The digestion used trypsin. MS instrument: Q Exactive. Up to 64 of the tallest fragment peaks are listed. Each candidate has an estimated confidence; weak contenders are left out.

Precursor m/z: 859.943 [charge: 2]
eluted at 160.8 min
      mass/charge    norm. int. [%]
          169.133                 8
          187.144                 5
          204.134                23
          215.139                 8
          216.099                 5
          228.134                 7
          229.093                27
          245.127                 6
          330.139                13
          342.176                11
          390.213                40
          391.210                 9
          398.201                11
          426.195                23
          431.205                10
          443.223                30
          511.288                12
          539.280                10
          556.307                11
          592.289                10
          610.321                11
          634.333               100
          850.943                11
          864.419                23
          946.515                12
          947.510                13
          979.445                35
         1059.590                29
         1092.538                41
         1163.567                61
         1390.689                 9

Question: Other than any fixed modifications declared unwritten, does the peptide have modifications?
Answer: No modification to report.

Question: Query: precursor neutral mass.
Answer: First m/z − 1.00728, then × 2: 1717.871 Da.

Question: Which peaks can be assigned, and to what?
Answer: 204.134: y2, 390.213: y3, 634.333: y5, 864.419: y7, 979.445: y8, 1092.538: y9, 1163.567: y10, 1390.689: y12, 215.139: b2, 443.223: b4, 556.307: b5, 426.195: b4-NH3, 539.280: b5-NH3, 610.321: b6-NH3, 187.144: a2, 850.943: parent-H2O++, 216.099: int(TN), 228.134: int(NL), 229.093: int(NN), 245.127: int(PF), 330.139: int(TNN), 342.176: int(NNL), 431.205: int(PFW)

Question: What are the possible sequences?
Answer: {"LTNNLAIDTEPFWGK": 0.99}

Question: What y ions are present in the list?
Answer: y2, y3, y5, y7, y8, y9, y10 and y12.

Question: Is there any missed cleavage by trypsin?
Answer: Missed sites: 0.